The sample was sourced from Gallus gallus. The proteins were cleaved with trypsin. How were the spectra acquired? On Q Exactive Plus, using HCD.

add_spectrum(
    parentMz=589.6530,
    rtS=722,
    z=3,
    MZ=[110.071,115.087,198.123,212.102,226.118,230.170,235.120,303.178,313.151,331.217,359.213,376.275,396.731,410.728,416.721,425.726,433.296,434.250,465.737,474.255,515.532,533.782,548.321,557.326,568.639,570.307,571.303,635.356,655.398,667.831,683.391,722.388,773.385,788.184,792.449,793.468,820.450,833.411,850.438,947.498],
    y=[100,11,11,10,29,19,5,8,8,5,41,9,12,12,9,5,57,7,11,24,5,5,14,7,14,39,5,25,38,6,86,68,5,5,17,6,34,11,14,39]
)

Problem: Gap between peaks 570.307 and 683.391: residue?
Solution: The two peaks differ by 113.084; this matches leucine or isoleucine (L/I), residue mass 113.084.

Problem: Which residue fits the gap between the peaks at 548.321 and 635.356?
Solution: A difference of 87.035 is observed; it matches serine (S), residue mass 87.032.

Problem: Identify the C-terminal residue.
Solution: It is lysine (K).

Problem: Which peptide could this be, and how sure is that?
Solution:
- [TMT6plex]-EPNLHPQSSDGK[TMT6plex]: 0.99

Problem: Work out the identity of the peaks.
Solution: 110.071 is imm. H | 198.123 is internal-PQ-28 | 212.102 is internal-PN | 226.118 is internal-PQ | 230.170 is intact tag | 235.120 is internal-HP | 313.151 is internal-PQS | 331.217 is a(1) | 359.213 is b(1) | 376.275 is y(1) | 410.728 is b(5)^2+ | 416.721 is y(6)-18^2+ | 425.726 is y(6)^2+ | 433.296 is y(2) | 465.737 is y(7)-17^2+ | 474.255 is y(7)^2+ | 533.782 is y(8)-18^2+ | 548.321 is y(3) | 570.307 is b(3) | 635.356 is y(4) | 655.398 is a(4) | 667.831 is b(10)^2+ | 683.391 is b(4) | 722.388 is y(5) | 820.450 is b(5) | 833.411 is y(6)-17 | 850.438 is y(6) | 947.498 is y(7)

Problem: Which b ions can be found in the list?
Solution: b1, b3, b4, b5 and b10.

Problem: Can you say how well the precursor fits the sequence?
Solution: The error is +0.4 ppm, given a calculated m/z of 589.6528.

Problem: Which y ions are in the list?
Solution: y1, y2, y3, y4, y5, y6 and y7.

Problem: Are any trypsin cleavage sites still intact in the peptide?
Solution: Zero missed sites.